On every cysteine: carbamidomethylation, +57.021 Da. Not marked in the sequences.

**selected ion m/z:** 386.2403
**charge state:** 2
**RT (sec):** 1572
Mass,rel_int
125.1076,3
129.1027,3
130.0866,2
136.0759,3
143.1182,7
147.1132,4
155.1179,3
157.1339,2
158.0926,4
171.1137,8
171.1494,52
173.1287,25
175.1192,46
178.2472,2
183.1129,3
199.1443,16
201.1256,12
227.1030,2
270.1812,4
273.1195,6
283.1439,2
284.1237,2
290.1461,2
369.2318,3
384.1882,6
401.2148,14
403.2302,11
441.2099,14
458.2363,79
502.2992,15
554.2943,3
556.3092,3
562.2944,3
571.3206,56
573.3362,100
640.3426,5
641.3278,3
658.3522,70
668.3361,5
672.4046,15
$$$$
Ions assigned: 143.1182 [VA-CO internal], 158.0926 [y1-NH3], 171.1137 [VA internal], 171.1494 [a2], 175.1192 [y1], 199.1443 [b2], 270.1812 [b3], 273.1195 [y2-NH3], 290.1461 [y2], 403.2302 [y3], 502.2992 [y4], 556.3092 [y5-NH3], 573.3362 [y5], 672.4046 [y6]
Possible sequences:
1. VVAVLDR: very high
Chemical formula: C34H62N10O10
Monoisotopic mass: 770.4650 Da
Error: +1.3 ppm
Share of listed intensity explained: 47%
Precursor neutral mass: 770.466 Da
Residues whose order the peaks leave open: none

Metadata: Biological source: Moorella thermoacetica ATCC 39073. Conditions of this sample: strain: ATCC 39073. The proteins were cleaved with trypsin. Acquired on Orbitrap Fusion Lumos with HCD.